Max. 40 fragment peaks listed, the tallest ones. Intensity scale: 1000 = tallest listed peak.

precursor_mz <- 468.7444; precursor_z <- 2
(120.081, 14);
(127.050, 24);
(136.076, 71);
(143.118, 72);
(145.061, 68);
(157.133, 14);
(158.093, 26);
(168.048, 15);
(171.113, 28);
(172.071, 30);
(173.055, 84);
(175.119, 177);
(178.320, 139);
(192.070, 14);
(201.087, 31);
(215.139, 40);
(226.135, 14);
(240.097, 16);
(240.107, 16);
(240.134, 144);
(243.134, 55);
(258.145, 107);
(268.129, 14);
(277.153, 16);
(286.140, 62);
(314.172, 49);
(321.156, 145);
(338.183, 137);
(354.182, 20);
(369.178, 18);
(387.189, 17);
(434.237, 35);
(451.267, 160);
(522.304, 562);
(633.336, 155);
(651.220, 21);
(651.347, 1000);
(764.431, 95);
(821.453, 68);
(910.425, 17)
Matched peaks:
| m/z | ion |
|---|---|
| 175.119 | y1 |
| 338.183 | y2 |
| 451.267 | y3 |
| 522.304 | y4 |
| 651.347 | y5 |
| 764.431 | y6 |
| 821.453 | y7 |
| 173.055 | b2 |
| 286.140 | b3 |
| 158.093 | y1-NH3 |
| 321.156 | y2-NH3 |
| 434.237 | y3-NH3 |
| 633.336 | y5-H2O |
| 268.129 | b3-H2O |
| 145.061 | a2 |
| 258.145 | a3 |
| 143.118 | int. GI-CO |
| 171.113 | int. GI |
| 201.087 | int. EA |
| 215.139 | int. IE-CO |
| 243.134 | int. IE |
| 277.153 | int. LY |
| 314.172 | int. IEA |
| 136.076 | Imm-Y |
Putative peptide: DGIEALYR
Conf.: very strong, 99%
Theoretical neutral mass: 935.4712 Da; Mass error: +3.2 ppm; Matched intensity: 86%; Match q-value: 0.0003; Residues whose order the peaks leave open: none

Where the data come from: The sample: organism: Arabidopsis thaliana; material: recombinant DMC1 protein purified from Escherichia coli; treatment: in vitro ubiquitination assay. Enzyme used for proteolysis: trypsin. The data come from Orbitrap Fusion Lumos.